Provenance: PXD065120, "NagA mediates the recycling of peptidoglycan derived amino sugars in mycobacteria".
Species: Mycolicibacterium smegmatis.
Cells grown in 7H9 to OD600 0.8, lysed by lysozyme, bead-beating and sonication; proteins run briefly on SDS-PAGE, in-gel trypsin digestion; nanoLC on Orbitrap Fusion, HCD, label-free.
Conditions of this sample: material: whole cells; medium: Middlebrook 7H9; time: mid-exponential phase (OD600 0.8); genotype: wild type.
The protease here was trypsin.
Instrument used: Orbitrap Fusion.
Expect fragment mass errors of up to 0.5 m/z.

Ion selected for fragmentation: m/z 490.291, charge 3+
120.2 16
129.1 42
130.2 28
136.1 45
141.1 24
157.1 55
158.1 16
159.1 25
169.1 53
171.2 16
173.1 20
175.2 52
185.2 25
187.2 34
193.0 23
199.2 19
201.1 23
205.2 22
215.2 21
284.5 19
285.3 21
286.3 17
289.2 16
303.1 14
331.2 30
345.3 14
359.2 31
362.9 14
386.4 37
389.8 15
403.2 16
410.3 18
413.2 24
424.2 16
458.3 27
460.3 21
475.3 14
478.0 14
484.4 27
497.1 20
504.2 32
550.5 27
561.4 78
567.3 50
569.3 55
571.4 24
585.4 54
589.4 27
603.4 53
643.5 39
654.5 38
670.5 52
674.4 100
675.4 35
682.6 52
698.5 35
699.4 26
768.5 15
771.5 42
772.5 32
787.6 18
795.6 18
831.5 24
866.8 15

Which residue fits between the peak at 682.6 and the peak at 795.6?
For a gap of 113.0, the match is leucine or isoleucine (L/I), with residue mass 113.1.

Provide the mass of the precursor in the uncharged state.
Result 1467.851 Da; calc: (m/z − 1.00728) × 3.

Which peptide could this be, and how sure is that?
{"RAAGGVGLIITEGVR": "99%"}

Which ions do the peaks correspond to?
129.1 (a1), 157.1 (y1-H2O), 175.2 (y1), 285.3 (b7(2+)), 331.2 (y3), 413.2 (b5), 460.3 (y4), 561.4 (y5), 569.3 (b7), 589.4 (b13-H2O(2+)), 674.4 (y6), 675.4 (y6 13C), 682.6 (b8), 787.6 (y7), 795.6 (b9)

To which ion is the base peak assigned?
The ion observed at m/z 674.4 is y6. It represents the last 6 residues (ITEGVR), charge 1+.

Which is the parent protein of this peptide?
Oxidoreductase (MSMEG_3137, A0QX14), residues 53 to 67.

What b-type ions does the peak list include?
b5, b7, b8 and b9.

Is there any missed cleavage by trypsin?
Cleavage did not occur after R1; the total is 1.